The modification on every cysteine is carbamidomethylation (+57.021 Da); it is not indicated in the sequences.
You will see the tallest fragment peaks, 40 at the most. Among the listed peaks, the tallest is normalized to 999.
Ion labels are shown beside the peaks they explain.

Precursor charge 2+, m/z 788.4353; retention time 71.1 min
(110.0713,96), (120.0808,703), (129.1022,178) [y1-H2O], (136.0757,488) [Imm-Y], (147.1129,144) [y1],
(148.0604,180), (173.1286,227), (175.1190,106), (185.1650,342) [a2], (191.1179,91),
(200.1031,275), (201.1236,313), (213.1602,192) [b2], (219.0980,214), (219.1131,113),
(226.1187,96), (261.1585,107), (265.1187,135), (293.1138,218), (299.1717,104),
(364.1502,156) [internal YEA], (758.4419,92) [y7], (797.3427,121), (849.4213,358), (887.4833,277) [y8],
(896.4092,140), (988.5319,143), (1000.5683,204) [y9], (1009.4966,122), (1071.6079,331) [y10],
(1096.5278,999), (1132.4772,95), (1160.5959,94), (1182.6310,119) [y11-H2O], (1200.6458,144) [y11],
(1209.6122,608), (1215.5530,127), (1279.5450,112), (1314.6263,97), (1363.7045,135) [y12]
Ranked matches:
1. VIYEAIEDIQAAIK (secure)
Modifications: none
Chemical formula: C72H118N16O23
Calculated mass: 1574.8556 Da
Error: +0.3 ppm
Explained intensity: 32%
Cleavages seen: 7 of 13
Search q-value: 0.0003
Precursor neutral mass: 1574.856 Da

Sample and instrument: Proteins were cut into peptides with trypsin. Instrument = Orbitrap Exploris 480.